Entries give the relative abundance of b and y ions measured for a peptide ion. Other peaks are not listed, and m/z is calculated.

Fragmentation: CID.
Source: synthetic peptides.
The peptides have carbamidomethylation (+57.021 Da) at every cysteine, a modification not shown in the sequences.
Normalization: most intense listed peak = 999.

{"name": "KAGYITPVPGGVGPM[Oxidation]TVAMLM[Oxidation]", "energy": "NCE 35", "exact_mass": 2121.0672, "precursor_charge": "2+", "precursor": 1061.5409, "ions": {"410.1778": [36, "y3"], "420.2242": [26, "b4"], "481.2149": [74, "y4"], "521.2900": [14, "b11(2+)"], "533.3082": [151, "b5"], "580.2833": [15, "y5"], "599.3350": [4, "b13(2+)"], "634.3559": [210, "b6"], "681.3310": [48, "y6"], "721.3790": [5, "b15(2+)"], "731.4086": [12, "b7"], "771.9029": [18, "b16(2+)"], "821.4371": [39, "b17(2+)"], "828.3664": [12, "y7"], "830.4771": [955, "b8"], "856.9556": [124, "b18(2+)"], "922.4759": [152, "b19(2+)"], "925.4192": [104, "y8"], "927.5298": [32, "b9"], "979.0179": [393, "b20(2+)"], "982.4406": [171, "y9"], "984.5513": [7, "b10"], "1041.5728": [61, "b11"], "1081.5090": [7, "y10"], "1138.5305": [33, "y11"], "1140.6411": [288, "b12"], "1195.5520": [21, "y12"], "1197.6626": [55, "b13"], "1292.6047": [999, "y13"], "1294.7155": [29, "b14"], "1391.6731": [14, "y14"], "1441.7509": [26, "b15"], "1488.7260": [246, "y15"], "1542.7985": [42, "b16"], "1589.7736": [150, "y16"], "1641.8669": [161, "b17"], "1702.8577": [12, "y17"], "1712.9041": [131, "b18"], "1843.9445": [40, "b19"], "1922.9424": [4, "y19"]}}

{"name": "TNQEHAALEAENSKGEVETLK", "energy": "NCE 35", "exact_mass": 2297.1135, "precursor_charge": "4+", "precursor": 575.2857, "ions": {"181.1259": [9, "y3(2+)"], "216.0979": [90, "b2"], "260.1969": [19, "y2"], "295.1814": [11, "y5(2+)"], "305.6326": [33, "b5(2+)"], "330.8537": [6, "y9(3+)"], "341.1512": [51, "b6(2+)"], "344.1565": [21, "b3"], "359.7027": [66, "y6(2+)"], "361.2445": [34, "y3"], "376.6697": [106, "b7(2+)"], "388.2134": [28, "y7(2+)"], "411.8822": [28, "y11(3+)"], "433.2118": [91, "b8(2+)"], "435.5612": [53, "y12(3+)"], "452.2609": [30, "y8(2+)"], "473.1991": [33, "b4"], "478.5755": [31, "y13(3+)"], "490.2871": [85, "y4"], "495.7769": [68, "y9(2+)"], "497.7331": [143, "b9(2+)"], "508.5743": [30, "b14(3+)"], "516.2701": [237, "y14(3+)"], "527.5815": [20, "b15(3+)"], "533.2516": [105, "b10(2+)"], "539.9492": [65, "y15(3+)"], "552.7984": [348, "y10(2+)"], "563.6282": [179, "y16(3+)"], "589.3555": [71, "y5"], "603.6185": [32, "b17(3+)"], "609.3145": [149, "y17(3+)"], "610.2579": [76, "b5"], "617.3197": [326, "y11(2+)"], "646.6327": [160, "b18(3+)"], "652.8383": [796, "y12(2+)"], "680.3152": [20, "b19(3+)"], "681.2951": [31, "b6"], "695.0149": [907, "y19(3+)"], "698.3104": [20, "b13(2+)"], "717.3596": [999, "y13(2+)"], "718.3981": [177, "y6"], "733.0292": [573, "y20(3+)"], "752.3322": [127, "b7"], "762.3578": [73, "b14(2+)"], "773.9016": [589, "y14(2+)"], "775.4196": [258, "y7"], "790.8686": [16, "b15(2+)"], "809.4202": [227, "y15(2+)"], "844.9387": [118, "y16(2+)"], "855.3899": [25, "b16(2+)"], "865.4163": [110, "b8"], "903.5146": [21, "y8"], "913.4681": [32, "y17(2+)"], "969.4454": [10, "b18(2+)"], "990.5466": [6, "y9"], "994.4589": [17, "b9"], "1019.9692": [9, "b19(2+)"], "1104.5895": [1, "y10"], "1194.5386": [2, "b11"], "1233.6321": [2, "y11"]}}

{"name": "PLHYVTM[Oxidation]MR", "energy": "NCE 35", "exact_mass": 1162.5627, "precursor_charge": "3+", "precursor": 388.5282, "ions": {"175.1190": [139, "y1"], "211.1441": [34, "b2"], "227.1011": [74, "y3(2+)"], "256.1368": [113, "b4(2+)"], "305.6710": [793, "b5(2+)"], "306.1594": [793, "y2"], "327.1591": [72, "y5(2+)"], "348.2030": [165, "b3"], "356.1949": [233, "b6(2+)"], "408.6908": [64, "y6(2+)"], "453.1948": [274, "y3"], "477.2202": [54, "y7(2+)"], "495.2328": [54, "b8(2+)"], "511.2664": [346, "b4"], "533.7623": [290, "y8(2+)"], "554.2425": [999, "y4"], "610.3348": [99, "b5"], "653.3109": [58, "y5"], "711.3824": [31, "b6"], "816.3743": [7, "y6"]}}

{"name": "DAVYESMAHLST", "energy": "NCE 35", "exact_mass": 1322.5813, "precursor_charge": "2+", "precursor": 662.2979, "ions": {"187.0713": [9, "b2"], "207.0975": [26, "y2"], "286.1397": [143, "b3"], "320.1816": [27, "y3"], "438.2000": [1, "y8(2+)"], "449.2031": [50, "b4"], "457.2405": [95, "y4"], "502.7108": [75, "b9(2+)"], "519.7317": [56, "y9(2+)"], "528.2776": [108, "y5"], "559.2527": [149, "b10(2+)"], "569.2659": [81, "y10(2+)"], "578.2457": [108, "b5"], "602.7688": [999, "b11(2+)"], "604.7844": [61, "y11(2+)"], "665.2777": [5, "b6"], "746.3502": [169, "y7"], "796.3182": [65, "b7"], "867.3553": [94, "b8"], "875.3928": [170, "y8"], "1004.4142": [234, "b9"], "1038.4561": [314, "y9"], "1117.4983": [332, "b10"], "1137.5245": [16, "y10"], "1204.5303": [182, "b11"], "1208.5616": [1, "y11"]}}

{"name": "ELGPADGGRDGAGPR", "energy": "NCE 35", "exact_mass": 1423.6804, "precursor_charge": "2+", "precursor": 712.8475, "ions": {"243.1339": [3, "b2"], "272.1717": [16, "y2"], "300.1554": [1, "b3"], "329.1932": [31, "y3"], "364.6935": [8, "y7(2+)"], "393.2043": [4, "y8(2+)"], "397.2082": [4, "b4"], "400.2303": [27, "y4"], "421.7150": [999, "y9(2+)"], "427.2118": [3, "b9(2+)"], "457.2518": [659, "y5"], "468.2453": [6, "b5"], "479.2285": [25, "y10(2+)"], "484.7253": [5, "b10(2+)"], "563.2734": [44, "y12(2+)"], "572.2787": [79, "y6"], "577.2653": [4, "b13(2+)"], "583.2722": [150, "b6"], "591.7842": [148, "y13(2+)"], "625.7916": [6, "b14(2+)"], "640.2937": [22, "b7"], "648.3262": [548, "y14(2+)"], "697.3151": [4, "b8"], "728.3798": [3, "y7"], "785.4012": [4, "y8"], "842.4227": [237, "y9"], "853.4163": [47, "b9"], "957.4497": [7, "y10"], "968.4432": [544, "b10"], "1025.4647": [17, "b11"], "1028.4868": [2, "y11"], "1096.5018": [23, "b12"], "1125.5396": [2, "y12"], "1153.5232": [21, "b13"], "1182.5610": [1, "y13"], "1250.5760": [17, "b14"], "1295.6451": [2, "y14"]}}

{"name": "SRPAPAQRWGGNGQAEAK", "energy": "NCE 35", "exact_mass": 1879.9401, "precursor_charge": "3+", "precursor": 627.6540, "ions": {"218.1499": [51, "y2"], "244.1404": [29, "b2"], "255.1452": [4, "b5(2+)"], "290.6637": [8, "b6(2+)"], "302.1585": [1, "y6(2+)"], "341.1932": [4, "b3"], "347.1925": [8, "y3"], "359.1799": [2, "y7(2+)"], "387.6907": [4, "y8(2+)"], "412.2303": [13, "b4"], "416.2014": [2, "y9(2+)"], "418.2296": [16, "y4"], "432.7436": [37, "b8(2+)"], "509.2411": [7, "y10(2+)"], "509.2831": [7, "b5"], "525.7832": [27, "b9(2+)"], "554.2939": [18, "b10(2+)"], "580.3202": [36, "b6"], "582.8047": [32, "b11(2+)"], "587.2916": [21, "y11(2+)"], "603.3097": [27, "y6"], "639.8262": [20, "b12(2+)"], "651.3209": [8, "y12(2+)"], "668.3369": [36, "b13(2+)"], "686.8395": [7, "y13(2+)"], "708.3787": [12, "b7"], "717.3526": [14, "y7"], "732.3661": [149, "b14(2+)"], "735.3658": [41, "y14(2+)"], "767.8847": [163, "b15(2+)"], "770.8844": [12, "y15(2+)"], "774.3741": [13, "y8"], "819.4108": [370, "y16(2+)"], "831.3955": [28, "y9"], "832.4060": [999, "b16(2+)"], "867.9246": [167, "b17(2+)"], "897.4613": [3, "y17(2+)"], "1017.4749": [19, "y10"], "1050.5592": [1, "b9"], "1107.5807": [5, "b10"], "1173.5759": [1, "y11"], "1301.6345": [1, "y12"], "1372.6716": [1, "y13"], "1463.7251": [1, "b14"]}}

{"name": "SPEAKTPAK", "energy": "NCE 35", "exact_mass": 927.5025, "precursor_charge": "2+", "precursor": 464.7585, "ions": {"147.1128": [147, "y1"], "185.0921": [303, "b2"], "218.1499": [66, "y2"], "257.1370": [48, "b5(2+)"], "307.6609": [36, "b6(2+)"], "308.1949": [116, "y6(2+)"], "314.1347": [266, "b3"], "315.2027": [337, "y3"], "356.1872": [72, "b7(2+)"], "372.7162": [285, "y7(2+)"], "385.1718": [219, "b4"], "391.7058": [143, "b8(2+)"], "416.2504": [392, "y4"], "421.2425": [999, "y8(2+)"], "513.2667": [157, "b5"], "544.3453": [330, "y5"], "614.3144": [186, "b6"], "615.3824": [752, "y6"], "711.3672": [71, "b7"], "744.4250": [398, "y7"], "782.4043": [552, "b8"], "841.4778": [14, "y8"]}}

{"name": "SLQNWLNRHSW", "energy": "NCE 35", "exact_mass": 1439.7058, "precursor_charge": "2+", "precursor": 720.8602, "ions": {"201.1234": [5, "b2"], "205.0972": [20, "y1"], "292.1292": [114, "y2"], "329.1819": [26, "b3"], "350.1697": [21, "y5(2+)"], "406.7117": [14, "y6(2+)"], "429.1881": [69, "y3"], "443.2249": [45, "b4"], "556.7728": [107, "y8(2+)"], "575.2993": [219, "b9(2+)"], "585.2892": [155, "y4"], "618.8152": [999, "b10(2+)"], "620.8021": [123, "y9(2+)"], "629.3042": [87, "b5"], "677.3442": [145, "y10(2+)"], "699.3322": [362, "y5"], "742.3882": [20, "b6"], "812.4162": [259, "y6"], "856.4312": [90, "b7"], "998.4955": [77, "y7"], "1012.5323": [127, "b8"], "1112.5385": [162, "y8"], "1149.5912": [164, "b9"], "1236.6232": [70, "b10"], "1240.5970": [22, "y9"], "1353.6810": [5, "y10"]}}

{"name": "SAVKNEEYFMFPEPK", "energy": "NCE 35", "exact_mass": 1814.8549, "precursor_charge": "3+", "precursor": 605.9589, "ions": {"187.1077": [4, "y3(2+)"], "244.1656": [185, "y2"], "258.1448": [47, "b3"], "309.1683": [57, "y5(2+)"], "315.1663": [5, "b6(2+)"], "373.2082": [57, "y3"], "374.6885": [104, "y6(2+)"], "379.6876": [53, "b7(2+)"], "386.2398": [54, "b4"], "448.2227": [416, "y7(2+)"], "461.2193": [236, "b8(2+)"], "470.2609": [810, "y4"], "500.2827": [41, "b5"], "529.7544": [204, "y8(2+)"], "534.7535": [814, "b9(2+)"], "600.2737": [16, "b10(2+)"], "617.3293": [999, "y5"], "629.3253": [33, "b6"], "658.7970": [13, "y10(2+)"], "673.8079": [407, "b11(2+)"], "715.8185": [20, "y11(2+)"], "722.3343": [40, "b12(2+)"], "748.3698": [790, "y6"], "758.3679": [261, "b7"], "779.8660": [102, "y12(2+)"], "786.8556": [410, "b13(2+)"], "829.4001": [235, "y13(2+)"], "835.3820": [43, "b14(2+)"], "864.9187": [17, "y14(2+)"], "895.4382": [327, "y7"], "921.4312": [547, "b8"], "1058.5016": [54, "y8"], "1068.4996": [286, "b9"], "1199.5402": [88, "b10"], "1316.5868": [1, "y10"], "1346.6085": [29, "b11"]}}